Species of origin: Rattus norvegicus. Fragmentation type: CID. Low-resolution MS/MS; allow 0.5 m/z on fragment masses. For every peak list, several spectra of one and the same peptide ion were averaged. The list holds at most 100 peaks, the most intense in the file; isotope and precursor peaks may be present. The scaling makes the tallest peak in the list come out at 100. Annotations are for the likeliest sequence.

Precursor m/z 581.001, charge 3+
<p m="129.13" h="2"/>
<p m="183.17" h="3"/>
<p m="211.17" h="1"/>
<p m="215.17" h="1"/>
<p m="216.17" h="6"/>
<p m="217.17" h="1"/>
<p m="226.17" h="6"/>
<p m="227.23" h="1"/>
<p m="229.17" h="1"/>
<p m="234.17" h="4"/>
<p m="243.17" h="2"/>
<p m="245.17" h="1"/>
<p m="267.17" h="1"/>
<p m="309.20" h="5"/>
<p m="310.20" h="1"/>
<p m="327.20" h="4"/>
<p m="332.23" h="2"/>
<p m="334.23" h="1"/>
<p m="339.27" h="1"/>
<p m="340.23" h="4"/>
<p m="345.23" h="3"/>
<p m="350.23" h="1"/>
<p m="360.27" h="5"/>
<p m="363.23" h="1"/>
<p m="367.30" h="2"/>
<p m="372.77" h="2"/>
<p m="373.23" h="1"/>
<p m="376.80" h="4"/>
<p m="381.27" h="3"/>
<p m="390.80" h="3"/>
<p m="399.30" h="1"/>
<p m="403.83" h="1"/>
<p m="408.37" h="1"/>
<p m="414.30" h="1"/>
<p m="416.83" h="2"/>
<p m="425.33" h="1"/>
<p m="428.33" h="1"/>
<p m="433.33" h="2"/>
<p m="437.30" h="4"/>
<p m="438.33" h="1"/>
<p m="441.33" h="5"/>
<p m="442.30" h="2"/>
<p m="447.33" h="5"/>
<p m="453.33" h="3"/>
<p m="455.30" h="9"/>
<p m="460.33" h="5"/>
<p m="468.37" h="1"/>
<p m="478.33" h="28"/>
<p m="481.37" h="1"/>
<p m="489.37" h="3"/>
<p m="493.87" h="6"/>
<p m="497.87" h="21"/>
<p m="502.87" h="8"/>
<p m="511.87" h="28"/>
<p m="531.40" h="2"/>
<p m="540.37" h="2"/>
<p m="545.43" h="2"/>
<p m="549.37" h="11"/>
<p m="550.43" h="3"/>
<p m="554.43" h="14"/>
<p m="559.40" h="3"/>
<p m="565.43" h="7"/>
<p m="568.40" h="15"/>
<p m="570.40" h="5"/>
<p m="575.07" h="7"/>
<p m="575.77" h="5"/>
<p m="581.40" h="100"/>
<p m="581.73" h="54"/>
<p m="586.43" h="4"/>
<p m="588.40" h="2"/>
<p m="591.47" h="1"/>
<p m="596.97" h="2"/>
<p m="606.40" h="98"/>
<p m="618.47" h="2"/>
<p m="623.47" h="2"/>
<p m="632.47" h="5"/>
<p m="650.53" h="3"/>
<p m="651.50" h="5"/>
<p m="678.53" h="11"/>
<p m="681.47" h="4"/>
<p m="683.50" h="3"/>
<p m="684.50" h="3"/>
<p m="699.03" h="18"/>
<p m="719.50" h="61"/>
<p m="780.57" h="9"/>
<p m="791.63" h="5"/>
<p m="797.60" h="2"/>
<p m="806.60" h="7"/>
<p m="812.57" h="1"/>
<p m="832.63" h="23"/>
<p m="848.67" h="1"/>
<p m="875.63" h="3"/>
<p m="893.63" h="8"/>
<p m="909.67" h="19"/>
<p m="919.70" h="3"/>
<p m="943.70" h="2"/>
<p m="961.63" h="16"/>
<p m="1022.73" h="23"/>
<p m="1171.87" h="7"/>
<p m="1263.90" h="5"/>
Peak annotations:
mz,ion
234.17,y2
381.27,y3
478.33,y4
549.37,y5
606.40,y6
719.50,y7
360.27,y7^2+
832.63,y8
961.63,y9
1171.87,y11
586.43,y11^2+
699.03,y13^2+
806.60,y15^2+
345.23,b3
570.40,b5
780.57,b7
390.80,b7^2+
909.67,b8
455.30,b8^2+
1022.73,b9
511.87,b9^2+
568.40,b10^2+
596.97,b11^2+
1263.90,b12
632.47,b12^2+
216.17,y2-H2O
460.33,y4-H2O
327.20,b3-H2O
502.87,b9-H2O^2+
550.43,y5 iso1
Peptide candidates:
1. (+42.01)-SSKPKPIEIIGAPFSK, 99%
Calculated monoisotopic mass: 1739.9822 Da; Bonds covered: 11 of 15; Protein match: Arginase-1 (Arg1, P07824); Species: Rattus norvegicus